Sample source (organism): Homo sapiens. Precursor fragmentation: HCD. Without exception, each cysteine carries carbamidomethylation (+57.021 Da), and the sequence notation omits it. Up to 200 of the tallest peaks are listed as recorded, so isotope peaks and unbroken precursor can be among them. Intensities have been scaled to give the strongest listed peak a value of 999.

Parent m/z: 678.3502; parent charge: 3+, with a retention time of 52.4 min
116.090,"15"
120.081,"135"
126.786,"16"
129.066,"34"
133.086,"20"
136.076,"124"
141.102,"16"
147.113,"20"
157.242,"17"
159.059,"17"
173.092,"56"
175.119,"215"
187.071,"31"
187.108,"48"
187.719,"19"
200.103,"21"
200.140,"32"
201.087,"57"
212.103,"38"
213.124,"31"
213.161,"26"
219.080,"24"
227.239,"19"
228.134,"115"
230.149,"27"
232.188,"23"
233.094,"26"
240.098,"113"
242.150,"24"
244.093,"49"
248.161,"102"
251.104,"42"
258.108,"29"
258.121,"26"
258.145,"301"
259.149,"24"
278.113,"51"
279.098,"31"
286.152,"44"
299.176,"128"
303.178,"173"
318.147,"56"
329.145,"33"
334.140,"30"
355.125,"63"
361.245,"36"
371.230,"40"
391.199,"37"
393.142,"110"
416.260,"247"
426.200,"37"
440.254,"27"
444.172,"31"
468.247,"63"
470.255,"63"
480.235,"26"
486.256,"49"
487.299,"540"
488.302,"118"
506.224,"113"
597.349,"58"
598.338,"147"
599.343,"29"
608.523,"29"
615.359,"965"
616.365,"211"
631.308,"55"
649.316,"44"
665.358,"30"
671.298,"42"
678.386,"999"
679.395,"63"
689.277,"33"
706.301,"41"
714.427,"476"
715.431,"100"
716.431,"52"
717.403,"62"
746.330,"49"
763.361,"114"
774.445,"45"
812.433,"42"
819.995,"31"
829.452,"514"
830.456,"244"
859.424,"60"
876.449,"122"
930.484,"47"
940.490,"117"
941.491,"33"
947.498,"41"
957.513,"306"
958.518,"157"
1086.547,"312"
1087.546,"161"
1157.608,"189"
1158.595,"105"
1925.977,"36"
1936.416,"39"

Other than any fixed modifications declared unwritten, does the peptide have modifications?
No, none to report.

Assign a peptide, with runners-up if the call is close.
SGIIDYNLAEQDVQALQR
Assignment confidence: 99%

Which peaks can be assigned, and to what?
136.076 immonium Y
173.092 AE-CO internal
175.119 y(1)
200.103 QA internal
200.140 NL-CO internal
201.087 AE internal
228.134 NL internal
230.149 a(3)
240.098 EQ-H2O internal
242.150 LQ internal
244.093 QD internal
251.104 DY-CO internal
258.108 EQ internal
258.145 b(3)
259.149 b(3) isotope
278.113 YN internal
279.098 DY internal
286.152 y(2)-NH3
303.178 y(2)
329.145 AEQ internal
371.230 b(4)
391.199 YNL internal
393.142 DYN internal
416.260 y(3)
444.172 AEQD internal
468.247 b(5)-H2O
470.255 y(8)-H2O 2+
486.256 b(5)
487.299 y(4)
488.302 y(4) isotope
506.224 IDYN internal
598.338 y(5)-NH3
599.343 y(5)-NH3 isotope
615.359 y(5)
616.365 y(5) isotope
631.308 b(6)-H2O
649.316 b(6)
714.427 y(6)
715.431 y(6) isotope
716.431 y(6) 2nd isotope
746.330 b(7)-NH3
763.361 b(7)
812.433 y(7)-NH3
829.452 y(7)
830.456 y(7) isotope
859.424 b(8)-NH3
876.449 b(8)
940.490 y(8)-NH3
941.491 y(8)-NH3 isotope
957.513 y(8)
958.518 y(8) isotope
1086.547 y(9)
1087.546 y(9) isotope